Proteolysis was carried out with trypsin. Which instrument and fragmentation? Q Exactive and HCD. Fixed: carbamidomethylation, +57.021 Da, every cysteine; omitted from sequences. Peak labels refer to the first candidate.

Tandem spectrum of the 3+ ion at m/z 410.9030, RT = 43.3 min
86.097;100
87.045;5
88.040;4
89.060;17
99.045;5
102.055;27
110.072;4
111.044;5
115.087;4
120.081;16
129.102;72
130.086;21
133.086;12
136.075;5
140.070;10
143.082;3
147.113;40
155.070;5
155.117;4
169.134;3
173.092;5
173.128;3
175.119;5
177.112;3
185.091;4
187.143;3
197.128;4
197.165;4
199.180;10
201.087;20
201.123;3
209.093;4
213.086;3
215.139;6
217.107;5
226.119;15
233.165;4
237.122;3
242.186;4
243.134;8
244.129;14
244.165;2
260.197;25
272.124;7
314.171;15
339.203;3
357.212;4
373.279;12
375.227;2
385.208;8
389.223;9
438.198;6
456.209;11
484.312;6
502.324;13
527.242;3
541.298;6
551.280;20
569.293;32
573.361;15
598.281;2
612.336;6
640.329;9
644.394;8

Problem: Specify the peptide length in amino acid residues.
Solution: Length: 11 residues.

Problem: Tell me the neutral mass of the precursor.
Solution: Mass (neutral) 1229.687 Da, computed as (m/z − 1.00728) × 3.

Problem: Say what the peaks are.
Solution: y1+ +K = 147.113, y2+ +I = 260.197, y3+ +L = 373.279, y3++ = 187.143, y4+ +E = 502.324, y5+ +A = 573.361, y6+ +A = 644.394, y1-H2O+ = 129.102, y1-NH3+ = 130.086, y2-H2O+ = 242.186, y4-H2O+ = 484.312, b2-H2O+ = 213.086, b4-H2O+ = 456.209, b5-H2O+ = 569.293, b6-H2O+ = 640.329, a1+ = 102.055, internal-AA-CO = 115.087, internal-AA = 143.082, internal-AE-CO = 173.092, internal-AE = 201.087, internal-EL-CO = 215.139, internal-EL = 243.134, internal-DK = 244.129, internal-AAE = 272.124, internal-AEL = 314.171, internal-DKL = 357.212, internal-LAAE = 385.208, imm. L/I = 86.097, imm. D = 88.040

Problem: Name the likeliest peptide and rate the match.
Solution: ETDKLAAELIK
Probability: 99%

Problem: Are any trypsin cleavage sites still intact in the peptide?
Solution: 1 altogether: after K4.

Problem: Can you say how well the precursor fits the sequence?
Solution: We calculate m/z 410.9028, so the error is +0.4 ppm.

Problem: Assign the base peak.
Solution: m/z 86.097 is labelled imm. L/I, which refers to the immonium ion of leucine or isoleucine.